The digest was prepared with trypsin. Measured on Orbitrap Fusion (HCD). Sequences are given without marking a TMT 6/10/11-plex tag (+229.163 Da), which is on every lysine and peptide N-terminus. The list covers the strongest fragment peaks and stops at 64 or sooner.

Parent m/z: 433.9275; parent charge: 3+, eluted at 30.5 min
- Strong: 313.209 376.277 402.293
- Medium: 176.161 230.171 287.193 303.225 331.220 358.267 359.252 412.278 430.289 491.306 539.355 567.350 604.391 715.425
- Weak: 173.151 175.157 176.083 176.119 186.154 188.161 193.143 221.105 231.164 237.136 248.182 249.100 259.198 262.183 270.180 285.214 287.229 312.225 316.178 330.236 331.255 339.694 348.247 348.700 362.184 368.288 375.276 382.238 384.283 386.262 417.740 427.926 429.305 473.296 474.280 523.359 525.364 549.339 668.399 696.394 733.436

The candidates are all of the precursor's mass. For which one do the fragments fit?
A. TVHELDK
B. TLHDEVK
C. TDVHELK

Choose A, TVHELDK.

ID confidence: 0.99
Annotated peaks: 230.171: cleaved tag | 237.136: int. VH | 303.225: a(1) | 331.220: b(1) | 339.694: b(4)-H2O++ | 348.700: b(4)++ | 358.267: y(1)-H2O | 359.252: y(1)-NH3 | 376.277: y(1) | 402.293: a(2) | 412.278: b(2)-H2O | 427.926: prec-H2O+++ | 430.289: b(2) | 473.296: y(2)-H2O | 474.280: y(2)-NH3 | 491.306: y(2) | 539.355: a(3) | 549.339: b(3)-H2O | 567.350: b(3) | 604.391: y(3) | 668.399: a(4) | 696.394: b(4) | 715.425: y(4)-H2O | 733.436: y(4)